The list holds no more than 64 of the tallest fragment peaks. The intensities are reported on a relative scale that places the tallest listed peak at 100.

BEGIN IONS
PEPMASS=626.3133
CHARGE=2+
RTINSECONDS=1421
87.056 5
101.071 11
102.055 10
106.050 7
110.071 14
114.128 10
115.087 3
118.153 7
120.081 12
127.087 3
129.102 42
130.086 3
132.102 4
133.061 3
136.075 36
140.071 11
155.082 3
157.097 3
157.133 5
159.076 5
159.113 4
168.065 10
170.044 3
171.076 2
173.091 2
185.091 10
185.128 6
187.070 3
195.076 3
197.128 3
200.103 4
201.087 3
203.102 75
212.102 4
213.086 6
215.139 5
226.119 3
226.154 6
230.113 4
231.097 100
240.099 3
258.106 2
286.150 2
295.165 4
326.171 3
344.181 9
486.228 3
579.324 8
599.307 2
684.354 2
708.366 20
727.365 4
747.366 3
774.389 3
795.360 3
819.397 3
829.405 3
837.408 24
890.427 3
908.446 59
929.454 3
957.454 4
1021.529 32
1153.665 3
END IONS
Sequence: TEIAEERQYL
Est. probability: 0.99
Formula: C54H86N14O20; Precursor mass error: -1.8 ppm; Backbone bonds with an ion: 8 of 9; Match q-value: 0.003; Protein: Son of sevenless homolog 2 (SOS2, Q07890); Observed mass: 1250.612 Da
Fragment ions: imm Q (101.071) | imm E (102.055) | y1+ (132.102) | imm Y (136.075) | IA-CO internal (157.133) | AE-CO internal (173.091) | IA internal (185.128) | AE internal (201.087) | a2+ (203.102) | b2-H2O+ (213.086) | b2+ (231.097) | ER internal (286.150) | y2+ (295.165) | b3-H2O+ (326.171) | b3+ (344.181) | AEER internal (486.228) | y4+ (579.324) | y5+ (708.366) | y6-H2O+ (819.397) | b7+ (829.405) | y6+ (837.408) | y7-H2O+ (890.427) | y7+ (908.446) | b8+ (957.454) | y8+ (1021.529)

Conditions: Sample origin: Homo sapiens. Conditions of this sample: material: kidney tumour tissue; clinical group: renal cell carcinoma; extract: HLA class I immunopeptides (W6/32 immunoprecipitation); fraction: 2. The experiment did not involve protease digestion of the sample. Which instrument? Q Exactive HF.